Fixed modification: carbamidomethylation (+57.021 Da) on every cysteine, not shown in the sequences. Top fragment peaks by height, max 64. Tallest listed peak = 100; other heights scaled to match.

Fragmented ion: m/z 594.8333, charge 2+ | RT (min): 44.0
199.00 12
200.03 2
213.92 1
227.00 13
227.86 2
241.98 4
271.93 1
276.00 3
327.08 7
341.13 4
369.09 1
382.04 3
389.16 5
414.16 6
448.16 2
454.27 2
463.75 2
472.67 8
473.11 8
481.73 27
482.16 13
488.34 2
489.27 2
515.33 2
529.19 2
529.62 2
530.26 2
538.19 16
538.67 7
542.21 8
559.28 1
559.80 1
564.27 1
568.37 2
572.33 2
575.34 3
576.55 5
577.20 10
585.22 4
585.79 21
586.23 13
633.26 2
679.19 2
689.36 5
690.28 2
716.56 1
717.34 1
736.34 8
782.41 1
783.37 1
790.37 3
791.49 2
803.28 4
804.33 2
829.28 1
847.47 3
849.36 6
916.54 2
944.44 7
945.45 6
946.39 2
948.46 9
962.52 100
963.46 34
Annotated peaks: 276.00 = y2 +TR | 389.16 = y3 +L | 488.34 = y4 +V | 575.34 = y5 +S | 962.52 = y9 | 481.73 = y9²⁺ | 538.19 = y10²⁺ +I | 227.00 = b2 +LI | 341.13 = b3 +N | 944.44 = y9-H2O | 472.67 = y9-H2O²⁺ | 199.00 = a2 | 585.79 = precursor-H2O²⁺ | 963.46 = y9 isotope
Possible peptides:
- LINGTDSVLTR [almost certain, 99%]
Calculated monoisotopic mass: 1187.6510 Da
Precursor mass error: +0.9 ppm
Bonds covered: 7 of 10
Protein: Argininosuccinate lyase (DLJ82_1717, A0A2Z4YED2)
Precursor neutral mass: 1187.652 Da
Order taken from the database: G4-D6, T10-R11

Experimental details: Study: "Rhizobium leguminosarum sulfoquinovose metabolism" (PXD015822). Sample organism: Rhizobium cf. leguminosarum. Sample conditions: material: whole cell lysate; treatment: sulfoquinovose. The digesting enzyme was trypsin. Instrument and fragmentation method: LTQ Orbitrap Elite, CID. The fragment scans are low resolution (about ±0.5 m/z).